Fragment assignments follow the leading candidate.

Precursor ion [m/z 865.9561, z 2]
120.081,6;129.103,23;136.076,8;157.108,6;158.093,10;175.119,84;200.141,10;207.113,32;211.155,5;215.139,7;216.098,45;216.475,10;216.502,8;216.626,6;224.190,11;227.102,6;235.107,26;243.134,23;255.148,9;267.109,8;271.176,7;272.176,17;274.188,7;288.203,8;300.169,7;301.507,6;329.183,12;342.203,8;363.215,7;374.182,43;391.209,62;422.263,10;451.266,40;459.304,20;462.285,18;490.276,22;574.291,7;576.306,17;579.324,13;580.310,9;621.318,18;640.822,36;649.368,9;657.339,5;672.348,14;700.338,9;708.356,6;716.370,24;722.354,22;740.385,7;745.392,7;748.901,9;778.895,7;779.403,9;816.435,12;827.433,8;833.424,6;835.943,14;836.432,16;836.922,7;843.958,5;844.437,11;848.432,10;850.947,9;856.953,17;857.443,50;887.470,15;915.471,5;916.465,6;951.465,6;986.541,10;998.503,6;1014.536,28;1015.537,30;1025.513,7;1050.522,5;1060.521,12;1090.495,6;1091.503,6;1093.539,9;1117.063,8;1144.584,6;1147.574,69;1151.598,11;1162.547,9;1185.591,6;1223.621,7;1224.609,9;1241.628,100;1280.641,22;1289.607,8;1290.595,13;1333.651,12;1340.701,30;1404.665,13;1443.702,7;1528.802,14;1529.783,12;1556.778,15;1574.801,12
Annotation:
175.119  y1+
288.203  y2+
451.266  y3+
580.310  y4+
816.435  y6+
887.470  y7+
1015.537  y8+
1144.584  y9+
1241.628  y10+
621.318  y10++
1340.701  y11+
748.901  y12++
235.107  b2+
391.209  b3+
490.276  b4+
716.370  b6+
844.437  b7+
915.471  b8+
1014.536  b9+
1151.598  b10+
576.306  b10++
1280.641  b11+
640.822  b11++
1443.702  b12+
722.354  b12++
1556.778  b13+
778.895  b13++
157.108  y1-H2O+
158.093  y1-NH3+
271.176  y2-NH3+
700.338  y5-NH3+
998.503  y8-NH3+
1223.621  y10-H2O+
1224.609  y10-NH3+
740.385  y12-NH3++
374.182  b3-NH3+
207.113  a2+
363.215  a3+
462.285  a4+
986.541  a9+
856.953  p-H2O++
857.443  p-NH3++
227.102  int PE
267.109  int HE
120.081  Imm-F
136.076  Imm-Y
779.403  b13++ iso1
Proposed peptide: SFRVPEQAVHEYLR
Certainty: near certain
Molecular formula: C78H119N23O22 | Calculated mass: 1729.8900 Da | Mass error: +4.4 ppm | Share of listed intensity explained: 61% | Bond coverage: 12 of 13 | Source protein: Helix-turn-helix domain-containing protein (OGH68_20745, A0ABY6IBR2) | Species: Streptomyces peucetius

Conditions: The biological material was derived from Streptomyces peucetius subsp. caesius. Biomass lysed in SDS buffer, chloroform-methanol precipitation, RapiGest, DTT/iodoacetamide, trypsin digestion, StageTip C18 desalting; nanoLC (HSS T3 C18) on Q Exactive HF, positive DDA, MaxQuant LFQ. The digest was prepared with trypsin. Fragmentation: HCD; instrument: Q Exactive HF.